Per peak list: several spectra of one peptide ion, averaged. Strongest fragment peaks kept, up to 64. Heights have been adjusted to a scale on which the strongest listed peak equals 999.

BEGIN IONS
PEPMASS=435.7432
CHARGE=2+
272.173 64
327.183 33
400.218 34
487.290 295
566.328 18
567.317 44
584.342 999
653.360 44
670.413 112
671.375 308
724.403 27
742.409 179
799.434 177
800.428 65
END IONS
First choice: AGASPSKPR
Probability: 99%
Could also be: none in contention
Mods: none
Explained intensity: 95%
Stretches of unproven order: S6-K7, P8-R9
Marked peaks: y_2+ at 272.173, y_6-H2O++ at 327.183, y_8++ at 400.218, y_4+ at 487.290, y_5-H2O+ at 566.328, y_5-NH3+ at 567.317, y_5+ at 584.342, y_6-H2O+ at 653.360, y_6+ at 671.375, y_7-H2O+ at 724.403, y_7+ at 742.409, y_8+ at 799.434, y_8+ M+1 at 800.428

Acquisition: The biological source of the sample is Zea mays. The data were collected using CID fragmentation.